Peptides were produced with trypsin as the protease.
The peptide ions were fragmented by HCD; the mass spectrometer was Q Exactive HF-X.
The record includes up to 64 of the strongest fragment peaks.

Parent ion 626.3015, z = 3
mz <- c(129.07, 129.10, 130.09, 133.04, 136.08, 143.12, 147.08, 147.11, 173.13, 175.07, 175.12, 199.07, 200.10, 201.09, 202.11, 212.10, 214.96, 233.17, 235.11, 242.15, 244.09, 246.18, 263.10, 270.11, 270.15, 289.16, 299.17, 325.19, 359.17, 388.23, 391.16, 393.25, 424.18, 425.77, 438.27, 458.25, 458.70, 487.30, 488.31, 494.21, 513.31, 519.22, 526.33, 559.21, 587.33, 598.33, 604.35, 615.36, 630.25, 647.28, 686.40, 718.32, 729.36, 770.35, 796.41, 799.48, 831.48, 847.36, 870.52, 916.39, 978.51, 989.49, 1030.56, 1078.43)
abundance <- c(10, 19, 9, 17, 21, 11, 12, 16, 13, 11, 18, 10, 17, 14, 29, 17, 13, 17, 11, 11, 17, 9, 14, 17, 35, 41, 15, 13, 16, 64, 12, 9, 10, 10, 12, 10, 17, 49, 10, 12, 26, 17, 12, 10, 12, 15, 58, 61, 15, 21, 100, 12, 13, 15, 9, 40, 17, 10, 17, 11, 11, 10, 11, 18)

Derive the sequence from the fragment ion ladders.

A neutral mass of 1875.883 Da follows from the precursor at m/z 626.3015 with charge 3+.

y ions: C-terminus first, starting mass water plus a proton (19.018):
y1 175.12: +156.10 = R
y(n) 289.16: +114.04 = perhaps N, or G + G
y(n) 388.23: +99.07 = V
y(n) 487.30: +99.07 = V
y(n) 615.36: +128.06 = Q
y(n) 686.40: +71.04 = A
y(n) 799.48: +113.08 = L/I
y(n) 870.52: +71.04 = A
y(n) 1030.56: +160.04 = C(+57.02)
Intact peptide (MH+) less the final y ion: 846.33 = unidentified residues

b series read N-terminus first; origin at a proton (1.007):
b2 244.09: +243.08 = possibly D + Q, or E + N, or G + W (order not shown)
b3 391.16: +147.07 = F
b4 519.22: +128.06 = Q
b(n) 647.28: +128.06 = possibly Q, or A + G (order not shown)
b(n) 718.32: +71.04 = A
b(n) 847.36: +129.04 = E
b(n) 1078.43: +231.07 = possibly A + C(+57.02) (order not shown)

Result: <gap 243.08>FQ<gap 128.06>AEC[Carbamidomethyl]ALAQVV<gap 114.04>R, incomplete where a mass is shown. Mass does not tell L from I, so L stands for either.

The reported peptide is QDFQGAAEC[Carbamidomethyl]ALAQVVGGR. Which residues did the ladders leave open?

243.08: QD, 243.086 by calculation
128.06: GA, 128.059 by calculation
114.04: GG, 114.043 by calculation
Peptide mass: 1875.890 Da (calculated).

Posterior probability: 0.99
Peak identities:
m/z 129.07: internal GA
m/z 133.04: imm(C(cam))
m/z 175.12: y_1
m/z 200.10: internal AQ
m/z 201.09: internal AE
m/z 235.11: internal DF-28
m/z 244.09: b_2
m/z 263.10: internal DF
m/z 289.16: y_3
m/z 299.17: internal AQV
m/z 388.23: y_4
m/z 391.16: b_3
m/z 487.30: y_5
m/z 519.22: b_4
m/z 559.21: b_5-17
m/z 598.33: y_6-17
m/z 615.36: y_6
m/z 630.25: b_6-17
m/z 647.28: b_6
m/z 686.40: y_7
m/z 718.32: b_7
m/z 799.48: y_8
m/z 847.36: b_8
m/z 870.52: y_9
m/z 1030.56: y_10
m/z 1078.43: b_10